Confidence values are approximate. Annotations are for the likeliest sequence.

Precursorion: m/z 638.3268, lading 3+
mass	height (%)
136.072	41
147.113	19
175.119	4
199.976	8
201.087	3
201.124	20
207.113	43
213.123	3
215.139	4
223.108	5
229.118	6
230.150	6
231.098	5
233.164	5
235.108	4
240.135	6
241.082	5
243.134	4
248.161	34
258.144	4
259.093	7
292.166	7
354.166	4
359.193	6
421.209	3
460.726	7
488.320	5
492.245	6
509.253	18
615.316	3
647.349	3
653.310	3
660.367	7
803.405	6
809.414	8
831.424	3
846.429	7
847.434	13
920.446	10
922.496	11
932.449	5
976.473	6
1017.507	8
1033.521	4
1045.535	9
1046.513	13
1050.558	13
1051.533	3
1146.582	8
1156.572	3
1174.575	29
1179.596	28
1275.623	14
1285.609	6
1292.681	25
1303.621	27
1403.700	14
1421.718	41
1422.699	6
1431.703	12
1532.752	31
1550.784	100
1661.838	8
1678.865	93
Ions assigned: y1 147.113, a2 207.113, internal EL-28 215.139, y2-18 230.150, internal ET 231.098, b2 235.108, internal KE-18 240.135, internal EE-18 241.082, internal EL 243.134, y2 248.161, internal KE 258.144, internal EE 259.093, internal YK 292.166, y3-18 359.193, internal YKE 421.209, b4 492.245, y5 653.310, y6 809.414, y13-17^2+ 831.424, y7 922.496, y8-17 1033.521, y8 1050.558, y9 1179.596, y10 1292.681, y11 1421.718, y12-18 1532.752, y12 1550.784, y13-17 1661.838, y13 1678.865
Peptide call: AYKEELEQLRFEETK
Estimated confidence: 99%
Could also be: none found
Modifications: none | Formula: C85H133N21O29 | Calculated mass: 1911.9578 Da | Precursor mass error: +0.4 ppm | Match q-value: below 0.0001
Another precursor seems to contribute: DIAEGEGDLTVR (2+), giving y1 175.119, b2 229.118, y4 488.320, y6 660.367, y8 846.429, y10 1046.513

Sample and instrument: Sample conditions: organism: Treponema phagedenis; material: cell pellet. The sample was digested using trypsin. Recorded on Q Exactive.